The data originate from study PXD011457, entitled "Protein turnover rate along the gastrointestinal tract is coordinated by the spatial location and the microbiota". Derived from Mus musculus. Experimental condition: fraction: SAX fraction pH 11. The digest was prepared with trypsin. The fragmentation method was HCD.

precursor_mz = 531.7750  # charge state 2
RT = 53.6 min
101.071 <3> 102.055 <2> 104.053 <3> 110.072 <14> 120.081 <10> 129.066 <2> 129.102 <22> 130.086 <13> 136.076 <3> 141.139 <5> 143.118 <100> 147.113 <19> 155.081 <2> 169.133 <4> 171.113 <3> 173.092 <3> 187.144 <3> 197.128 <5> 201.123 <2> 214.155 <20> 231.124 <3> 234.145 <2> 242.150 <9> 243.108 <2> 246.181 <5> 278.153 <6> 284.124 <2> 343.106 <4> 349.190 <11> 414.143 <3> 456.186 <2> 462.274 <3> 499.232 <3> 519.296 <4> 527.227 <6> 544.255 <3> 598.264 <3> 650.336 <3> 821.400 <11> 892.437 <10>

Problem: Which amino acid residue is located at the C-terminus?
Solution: Lysine, written K.

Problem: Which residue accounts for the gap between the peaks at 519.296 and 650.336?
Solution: Gap of 131.040 observed, consistent with residue mass 131.040 for methionine (M).

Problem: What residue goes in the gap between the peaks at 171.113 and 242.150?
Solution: The gap comes to 71.037. The residue that fits is alanine (A), residue mass 71.037.

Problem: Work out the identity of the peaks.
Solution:
143.118,a1
129.102,y1-H2O
214.155,a2
147.113,y1
130.086,y1-NH3
821.400,y8
349.190,y3
892.437,y9
242.150,b2
278.153,y2
527.227,b5-NH3
519.296,y5
101.071,internal AG-CO
544.255,b5
462.274,y4
104.053,Imm-M
171.113,b1
650.336,y6
243.108,internal AGN
129.066,internal AG

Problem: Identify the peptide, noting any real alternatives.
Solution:
- [+57.0215]-IAGNMGLAMK - 0.90